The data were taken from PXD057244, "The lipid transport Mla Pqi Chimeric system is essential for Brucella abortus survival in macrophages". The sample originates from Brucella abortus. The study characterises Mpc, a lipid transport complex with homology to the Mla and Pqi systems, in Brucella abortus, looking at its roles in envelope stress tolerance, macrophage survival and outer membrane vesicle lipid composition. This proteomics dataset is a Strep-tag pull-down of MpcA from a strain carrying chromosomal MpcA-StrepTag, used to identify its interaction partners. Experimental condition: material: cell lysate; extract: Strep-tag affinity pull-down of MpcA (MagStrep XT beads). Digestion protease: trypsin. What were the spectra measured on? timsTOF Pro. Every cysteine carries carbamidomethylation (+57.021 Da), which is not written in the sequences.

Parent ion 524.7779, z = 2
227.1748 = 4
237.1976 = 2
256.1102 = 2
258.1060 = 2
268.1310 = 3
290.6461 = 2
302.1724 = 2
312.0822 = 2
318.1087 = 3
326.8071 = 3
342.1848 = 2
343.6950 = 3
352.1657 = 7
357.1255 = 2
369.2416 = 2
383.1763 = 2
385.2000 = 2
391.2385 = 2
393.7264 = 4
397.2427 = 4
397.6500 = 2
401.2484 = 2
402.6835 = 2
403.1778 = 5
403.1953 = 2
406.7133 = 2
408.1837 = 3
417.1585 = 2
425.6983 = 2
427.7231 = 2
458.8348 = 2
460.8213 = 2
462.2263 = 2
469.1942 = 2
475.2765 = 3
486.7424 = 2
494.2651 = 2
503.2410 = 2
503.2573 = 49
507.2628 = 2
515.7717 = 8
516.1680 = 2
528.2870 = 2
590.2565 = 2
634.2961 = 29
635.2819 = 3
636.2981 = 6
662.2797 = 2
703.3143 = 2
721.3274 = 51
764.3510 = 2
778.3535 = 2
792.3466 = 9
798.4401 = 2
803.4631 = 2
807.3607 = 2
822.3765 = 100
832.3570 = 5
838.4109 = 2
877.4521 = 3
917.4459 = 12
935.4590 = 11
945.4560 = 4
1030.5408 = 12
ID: LLTSMGEAAR [confident]
Modifications: none | Elemental formula: C43H77N13O15S | Theoretical neutral mass: 1047.5383 Da | Explained intensity: 69% | Backbone bonds with an ion: 5 of 9 | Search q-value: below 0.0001 | Source protein: Phosphoglycolate phosphatase (cbbZ, Q57DC1) | Taxon: Brucella abortus | Measured neutral mass: 1047.541 Da | Order taken from the database: G6-R10
Peak labels: 822.3765 = y8, 721.3274 = y7, 503.2573 = y5, 634.2961 = y6, 917.4459 = y9-H2O, 935.4590 = y9, 515.7717 = parent-H2O²⁺, 352.1657 = y7-H2O²⁺, 403.1778 = y8-NH3²⁺, 397.2427 = b4-H2O, 227.1748 = b2, 318.1087 = internal-MGE, 258.1060 = internal-GEA, 703.3143 = y7-H2O, 402.6835 = y8-H2O²⁺, 528.2870 = b5-H2O, 302.1724 = internal-LTS